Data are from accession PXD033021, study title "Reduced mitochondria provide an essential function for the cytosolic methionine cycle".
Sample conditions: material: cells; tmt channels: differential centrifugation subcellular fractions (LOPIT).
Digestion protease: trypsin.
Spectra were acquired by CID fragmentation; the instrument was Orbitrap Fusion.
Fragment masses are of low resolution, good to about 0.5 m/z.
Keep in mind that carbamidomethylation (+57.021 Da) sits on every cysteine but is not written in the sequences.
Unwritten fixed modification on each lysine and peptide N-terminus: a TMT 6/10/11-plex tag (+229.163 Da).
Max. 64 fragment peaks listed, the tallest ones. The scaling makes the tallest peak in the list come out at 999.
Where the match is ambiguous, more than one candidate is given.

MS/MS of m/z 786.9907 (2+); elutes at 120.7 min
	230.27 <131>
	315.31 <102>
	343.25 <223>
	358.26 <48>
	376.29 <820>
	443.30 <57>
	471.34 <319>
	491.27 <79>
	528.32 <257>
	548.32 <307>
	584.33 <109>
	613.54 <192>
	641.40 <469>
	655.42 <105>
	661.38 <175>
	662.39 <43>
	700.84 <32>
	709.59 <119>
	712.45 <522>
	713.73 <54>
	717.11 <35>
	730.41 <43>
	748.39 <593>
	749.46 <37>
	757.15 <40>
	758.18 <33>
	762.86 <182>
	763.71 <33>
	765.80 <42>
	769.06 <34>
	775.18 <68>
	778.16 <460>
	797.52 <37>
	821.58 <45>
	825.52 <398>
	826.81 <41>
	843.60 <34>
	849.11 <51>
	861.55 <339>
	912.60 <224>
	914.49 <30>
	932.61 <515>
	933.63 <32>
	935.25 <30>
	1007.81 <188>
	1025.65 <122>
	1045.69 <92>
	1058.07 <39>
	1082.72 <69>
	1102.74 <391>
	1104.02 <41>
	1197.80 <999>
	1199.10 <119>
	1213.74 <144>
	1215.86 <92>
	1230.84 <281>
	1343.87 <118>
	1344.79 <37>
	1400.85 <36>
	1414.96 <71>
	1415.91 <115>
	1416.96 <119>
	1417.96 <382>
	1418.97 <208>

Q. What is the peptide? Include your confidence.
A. LQGIALSLGDK 0.99

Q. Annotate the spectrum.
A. 315.31 a1, 343.25 b1, 358.26 y1-H2O, 376.29 y1, 443.30 a2, 471.34 b2, 491.27 y2, 528.32 b3, 548.32 y3, 613.54 a4, 641.40 b4, 661.38 y4, 662.39 y4 isotope, 712.45 b5, 730.41 y5-H2O, 748.39 y5, 749.46 y5 isotope, 778.16 precursor-H2O++, 797.52 a6, 825.52 b6, 843.60 y6-H2O, 861.55 y6, 912.60 b7, 914.49 y7-H2O, 932.61 y7, 933.63 y7 isotope, 1025.65 b8, 1045.69 y8, 1082.72 b9, 1102.74 y9, 1197.80 b10, 1213.74 y10-NH3, 1230.84 y10

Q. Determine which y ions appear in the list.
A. y1, y2, y3, y4, y5, y6, y7, y8, y9 and y10.

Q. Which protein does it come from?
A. Coatomer subunit beta (PAPYR_2611, A0ABQ8US33), residues 998 to 1008.

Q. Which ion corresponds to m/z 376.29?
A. m/z 376.29 = y1; the last residue (K), charge 1+.